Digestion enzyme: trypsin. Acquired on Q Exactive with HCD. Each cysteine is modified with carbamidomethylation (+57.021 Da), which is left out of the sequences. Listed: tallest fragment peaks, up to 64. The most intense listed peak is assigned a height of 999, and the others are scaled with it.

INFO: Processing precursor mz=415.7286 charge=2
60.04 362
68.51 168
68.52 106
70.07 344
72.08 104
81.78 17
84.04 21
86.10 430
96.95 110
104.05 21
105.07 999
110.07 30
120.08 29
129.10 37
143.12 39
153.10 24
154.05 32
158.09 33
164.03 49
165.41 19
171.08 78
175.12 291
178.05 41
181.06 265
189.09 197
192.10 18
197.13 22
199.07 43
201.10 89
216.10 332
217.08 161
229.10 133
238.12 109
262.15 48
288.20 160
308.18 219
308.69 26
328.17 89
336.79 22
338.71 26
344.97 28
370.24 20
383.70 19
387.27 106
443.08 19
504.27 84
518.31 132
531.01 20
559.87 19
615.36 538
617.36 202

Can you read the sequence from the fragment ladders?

Taking the precursor at m/z 415.7286 with its charge of 2+, we get a neutral mass of 829.443 Da.

y series, read from the C-terminus, starting from water plus a proton (19.018):
y1 175.12: +156.10 = R
y2 288.20: +113.08 = L/I
y3 387.27: +99.07 = V
y4 518.31: +131.04 = M
y5 615.36: +97.05 = P
Intact peptide (MH+) less the final y ion: 215.09 = possibly N + T, or Q + S

Result: [215.09 Da]PMVLR, incomplete where a mass is shown. Leu and Ile weigh the same, so both are written L.

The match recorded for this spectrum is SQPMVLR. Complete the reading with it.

The gap of 215.09 is SQ, calculated 215.091.
The whole peptide comes to 829.448 Da, against 829.443 measured.

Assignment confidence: 0.99
Peak assignments: a1 at 60.04 | imm P at 70.07 | imm V at 72.08 | imm Q-NH3 at 84.04 | imm L/I at 86.10 | imm M at 104.05 | y1-NH3 at 158.09 | y1 at 175.12 | b2-NH3 at 199.07 | internal-PM-CO at 201.10 | b2 at 216.10 | internal-PM at 229.10 | y2 at 288.20 | y5(2+) at 308.18 | internal-PMV at 328.17 | y3-NH3 at 370.24 | y3 at 387.27 | y4 at 518.31 | y5 at 615.36